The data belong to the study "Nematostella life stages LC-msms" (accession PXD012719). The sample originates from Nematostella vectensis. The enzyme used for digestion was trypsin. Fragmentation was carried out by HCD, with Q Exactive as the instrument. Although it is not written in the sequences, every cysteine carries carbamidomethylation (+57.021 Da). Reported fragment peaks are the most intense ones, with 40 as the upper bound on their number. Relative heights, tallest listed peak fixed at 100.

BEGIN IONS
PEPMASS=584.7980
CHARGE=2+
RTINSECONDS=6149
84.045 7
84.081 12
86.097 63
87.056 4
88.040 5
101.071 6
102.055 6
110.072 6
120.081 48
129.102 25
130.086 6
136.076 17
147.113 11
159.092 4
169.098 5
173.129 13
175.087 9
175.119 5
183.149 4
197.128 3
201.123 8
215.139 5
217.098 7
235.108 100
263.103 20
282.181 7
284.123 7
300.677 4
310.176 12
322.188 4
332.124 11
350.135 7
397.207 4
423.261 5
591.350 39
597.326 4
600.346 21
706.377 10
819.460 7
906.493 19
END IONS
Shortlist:
1) DFSLDPALYK: near certain
Modifications: none | Mass error: +0.2 ppm | Species: Nematostella vectensis | Neutral mass: 1167.581 Da | Order not shown by the fragments: D1-F2, P6-A7
What each peak is: a2 (235.108), imm(L/I) (86.097), imm(F) (120.081), y5 (591.350), y1-H2O (129.102), b2 (263.103), y8 (906.493), imm(Y) (136.076), internal SL-CO (173.129), imm(K-NH3) (84.081), y2 (310.176), b3-H2O (332.124), y1 (147.113), y6 (706.377), internal SL (201.123), internal PAL (282.181), internal DPA (284.123), y7 (819.460), b3 (350.135), y1-NH3 (130.086), internal PA (169.098), y3 (423.261), a1 (88.040), internal LDPA (397.207)